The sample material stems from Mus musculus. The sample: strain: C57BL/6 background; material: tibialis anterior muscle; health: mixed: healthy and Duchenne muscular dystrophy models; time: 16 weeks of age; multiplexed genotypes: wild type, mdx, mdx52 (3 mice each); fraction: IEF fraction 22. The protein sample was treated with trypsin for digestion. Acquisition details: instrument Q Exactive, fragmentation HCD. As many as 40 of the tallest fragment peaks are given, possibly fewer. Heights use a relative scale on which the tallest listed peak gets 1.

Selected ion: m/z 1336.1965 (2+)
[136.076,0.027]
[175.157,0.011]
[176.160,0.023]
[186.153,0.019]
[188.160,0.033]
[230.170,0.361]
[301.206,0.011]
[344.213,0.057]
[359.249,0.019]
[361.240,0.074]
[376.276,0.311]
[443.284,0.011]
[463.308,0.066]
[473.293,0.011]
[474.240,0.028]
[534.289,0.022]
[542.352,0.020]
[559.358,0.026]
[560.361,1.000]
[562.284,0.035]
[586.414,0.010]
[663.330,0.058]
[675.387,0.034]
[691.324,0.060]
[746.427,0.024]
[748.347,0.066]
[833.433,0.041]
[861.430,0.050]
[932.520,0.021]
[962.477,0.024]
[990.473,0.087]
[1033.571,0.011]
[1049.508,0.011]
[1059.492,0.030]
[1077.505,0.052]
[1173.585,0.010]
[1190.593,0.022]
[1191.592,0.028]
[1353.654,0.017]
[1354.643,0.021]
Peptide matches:
  (+229.16)-NW(+31.99)EGLESLYATLTSVADPSK(+229.16): 90%
Monoisotopic mass: 2670.3794 Da
Matched intensity: 90%
From protein: Dehydrogenase/reductase SDR family member 7C (Dhrs7c, Q8CHS7)
Position in protein: 70-89
Taxon: Mus musculus
Measured neutral mass: 2670.378 Da
Stretches of unproven order: A10-L12, S14-V15
Assignments:
mz,ion
560.36,y3+
230.17,tag ion
376.28,y1+
990.47,b6+
748.35,b4+
463.31,y2+
691.32,b3+
663.33,a3+
344.21,b1+
1077.51,b7+
861.43,b5+
833.43,a5+
562.28,b2+
675.39,y4+
1059.49,b7-H2O+
1191.59,b8+ 13C
136.08,Imm-Y
746.43,y5+
962.48,a6+
534.29,a2+
1190.59,b8+
932.52,y7+
542.35,y3-H2O+
359.25,y1-NH3+
1353.65,b9+
1049.51,a7+
1033.57,y8+